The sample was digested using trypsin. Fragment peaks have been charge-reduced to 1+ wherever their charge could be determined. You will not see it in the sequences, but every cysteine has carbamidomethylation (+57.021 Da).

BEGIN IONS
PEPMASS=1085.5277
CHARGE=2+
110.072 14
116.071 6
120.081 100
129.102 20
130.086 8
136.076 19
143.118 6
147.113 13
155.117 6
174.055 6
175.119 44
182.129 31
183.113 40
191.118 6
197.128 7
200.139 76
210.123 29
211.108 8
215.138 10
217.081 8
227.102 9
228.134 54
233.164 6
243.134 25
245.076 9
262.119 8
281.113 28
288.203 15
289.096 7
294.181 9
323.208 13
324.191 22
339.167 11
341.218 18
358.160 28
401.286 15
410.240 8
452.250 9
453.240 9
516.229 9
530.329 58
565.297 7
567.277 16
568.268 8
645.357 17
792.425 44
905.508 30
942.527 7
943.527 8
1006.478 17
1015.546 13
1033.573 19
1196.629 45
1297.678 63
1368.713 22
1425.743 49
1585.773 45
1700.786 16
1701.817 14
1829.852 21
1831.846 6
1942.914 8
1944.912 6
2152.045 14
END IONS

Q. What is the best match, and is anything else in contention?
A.
1) QVLEDCGATYQIFDEILR, 99%

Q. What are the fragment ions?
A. immonium F at 120.081, a2 at 200.139, y10 at 1297.678, y4 at 530.329, b2 at 228.134, y12 at 1425.743, y9 at 1196.629, y13 at 1585.773, y6 at 792.425, y1 at 175.119, y7 at 905.508, b2-H2O at 210.123, internal LED at 358.160, internal LE at 243.134, y11 at 1368.713, b3-NH3 at 324.191, y15 at 1829.852, immonium Y at 136.076, y8 at 1033.573, b3 at 341.218, y5 at 645.357, y14 at 1700.786, b5-H2O at 567.277, y2 at 288.203, y3 at 401.286, b3-H2O at 323.208, internal LE-CO at 215.138, internal ED at 245.076, b4-H2O at 452.250, internal ED-CO at 217.081, y16 at 1942.914, b2-NH3 at 211.108, internal CGA at 289.096

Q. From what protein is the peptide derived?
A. SFRICE_028504 (SFRICE_028504, A0A2H1VWT6, Spodoptera frugiperda), residues 289 to 306; number of other genes with the same peptide: 1.

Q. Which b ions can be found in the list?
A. b2 and b3.

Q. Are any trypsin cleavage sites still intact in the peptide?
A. Zero missed sites.

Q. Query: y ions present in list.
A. y1, y2, y3, y4, y5, y6, y7, y8, y9, y10, y11, y12, y13, y14, y15 and y16.